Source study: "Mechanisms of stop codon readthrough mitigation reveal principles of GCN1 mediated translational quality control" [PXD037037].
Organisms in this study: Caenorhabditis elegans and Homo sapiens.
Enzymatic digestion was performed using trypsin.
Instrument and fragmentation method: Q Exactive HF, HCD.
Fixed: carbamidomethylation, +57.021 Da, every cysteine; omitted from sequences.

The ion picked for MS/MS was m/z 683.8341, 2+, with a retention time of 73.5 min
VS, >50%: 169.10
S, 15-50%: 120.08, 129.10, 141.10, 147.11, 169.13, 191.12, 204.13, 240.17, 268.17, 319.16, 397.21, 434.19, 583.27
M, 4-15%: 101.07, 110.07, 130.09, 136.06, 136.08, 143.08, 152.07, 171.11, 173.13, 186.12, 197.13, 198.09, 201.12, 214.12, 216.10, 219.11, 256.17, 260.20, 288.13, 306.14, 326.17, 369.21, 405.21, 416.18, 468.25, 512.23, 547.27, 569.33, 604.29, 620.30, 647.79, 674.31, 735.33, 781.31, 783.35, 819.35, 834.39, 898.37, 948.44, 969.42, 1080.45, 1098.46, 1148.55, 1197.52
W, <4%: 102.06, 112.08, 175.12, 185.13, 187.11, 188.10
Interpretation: AFSLNVDSQGNSK
Match probability: 0.99
Not ruled out: none in contention
Modifications: none | Elemental formula: C57H91N17O22 | Calculated monoisotopic mass: 1365.6525 Da | Precursor mass error: +0.9 ppm | Bonds covered: 8 of 12 | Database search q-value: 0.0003 | Source protein: Splicing factor U2AF 65 kDa subunit (uaf-1, P90978) | Protein's organism: Caenorhabditis elegans | Order not shown by the fragments: A1-F2, N5-V6, G10-S12
Ion assignments: 101.07 immonium Q; 120.08 immonium F; 129.10 y1-H2O; 130.09 y1-NH3; 147.11 y1; 191.12 a2; 219.11 b2; 288.13 b3-H2O; 306.14 b3; 405.21 y4; 620.30 y6; 735.33 y7; 834.39 b8; 948.44 y9; 1148.55 y11